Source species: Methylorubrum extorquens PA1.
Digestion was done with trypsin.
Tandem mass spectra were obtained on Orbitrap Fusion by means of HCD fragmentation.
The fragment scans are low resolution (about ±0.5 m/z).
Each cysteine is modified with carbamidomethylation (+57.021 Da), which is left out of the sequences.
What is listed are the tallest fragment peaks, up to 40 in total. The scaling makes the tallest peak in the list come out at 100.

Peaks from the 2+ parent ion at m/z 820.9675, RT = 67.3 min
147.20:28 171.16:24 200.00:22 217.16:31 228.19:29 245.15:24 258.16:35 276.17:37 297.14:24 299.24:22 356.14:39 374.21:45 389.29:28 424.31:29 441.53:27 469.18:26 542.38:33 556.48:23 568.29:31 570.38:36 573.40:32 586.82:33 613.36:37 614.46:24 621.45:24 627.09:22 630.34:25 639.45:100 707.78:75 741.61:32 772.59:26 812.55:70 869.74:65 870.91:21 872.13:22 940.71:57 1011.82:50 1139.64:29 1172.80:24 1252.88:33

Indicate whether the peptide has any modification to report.
Negative.

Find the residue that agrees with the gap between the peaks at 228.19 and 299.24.
A gap of 71.05 fits alanine (A), residue mass 71.04.

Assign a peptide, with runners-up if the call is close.
NIAGIKDAGIDALIEK
How sure: high, 99%

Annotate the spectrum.
y1 at 147.20 | b2 at 228.19 | y2-H2O at 258.16 | y2 at 276.17 | b3 at 299.24 | b4 at 356.14 | y3 at 389.29 | b5 at 469.18 | b12²⁺ at 570.38 | y5 at 573.40 | y11²⁺ at 586.82 | b13²⁺ at 627.09 | y14²⁺ at 707.78 | b12 at 1139.64 | y11 at 1172.80

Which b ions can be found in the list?
b2, b3, b4, b5, b12 and b13.